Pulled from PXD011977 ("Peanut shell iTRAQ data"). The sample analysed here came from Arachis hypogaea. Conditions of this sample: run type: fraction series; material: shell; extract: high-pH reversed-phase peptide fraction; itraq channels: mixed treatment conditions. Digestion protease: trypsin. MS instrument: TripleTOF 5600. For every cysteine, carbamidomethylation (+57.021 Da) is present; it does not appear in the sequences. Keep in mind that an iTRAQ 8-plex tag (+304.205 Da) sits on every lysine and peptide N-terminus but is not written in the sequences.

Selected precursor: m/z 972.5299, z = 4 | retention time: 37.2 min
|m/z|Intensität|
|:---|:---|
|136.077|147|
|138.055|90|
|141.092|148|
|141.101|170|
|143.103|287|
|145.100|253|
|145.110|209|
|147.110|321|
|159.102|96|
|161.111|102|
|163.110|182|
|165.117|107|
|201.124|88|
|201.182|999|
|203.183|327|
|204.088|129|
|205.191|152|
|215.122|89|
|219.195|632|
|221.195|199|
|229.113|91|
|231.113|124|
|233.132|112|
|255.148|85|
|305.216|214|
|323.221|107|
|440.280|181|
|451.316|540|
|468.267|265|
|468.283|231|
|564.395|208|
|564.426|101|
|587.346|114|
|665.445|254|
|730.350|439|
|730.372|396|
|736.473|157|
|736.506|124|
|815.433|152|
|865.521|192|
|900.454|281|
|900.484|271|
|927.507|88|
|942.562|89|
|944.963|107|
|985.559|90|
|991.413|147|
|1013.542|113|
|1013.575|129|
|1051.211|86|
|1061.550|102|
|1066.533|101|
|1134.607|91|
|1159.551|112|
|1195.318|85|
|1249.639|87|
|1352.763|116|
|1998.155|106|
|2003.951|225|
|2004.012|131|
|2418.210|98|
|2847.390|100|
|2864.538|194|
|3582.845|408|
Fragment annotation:
| m/z | ion |
|---|---|
| 451.316 | y1 +K |
| 564.395 | y2 +L |
| 665.445 | y3 +T |
| 736.473 | y4 +A |
| 865.521 | y5 +E |
| 1352.763 | y10 |
| 942.562 | y12++ +KV |
| 468.283 | b1 +Y |
| 730.372 | b3 +FD |
| 900.484 | b5 +LG |
| 1013.575 | b6 +L |
| 944.963 | b13++ |
| 2003.951 | b14 +D |
| 2864.538 | b19 |
| 1051.211 | b22+++ +SAE |
| 1134.607 | y8-H2O |
| 2418.210 | b15-H2O |
| 440.280 | a1 |
| 587.346 | a2 |
| 985.559 | a6 |
| 136.077 | Imm-Y |
Match: YFDLGLPYRDQTDDKVTVESAEATLK, probability 99%
Mods: only the fixed ones
Mass error: +3.5 ppm
Bond coverage: 13 of 25
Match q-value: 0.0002
Taxon: Arachis hypogaea
Neutral mass: 3886.090 Da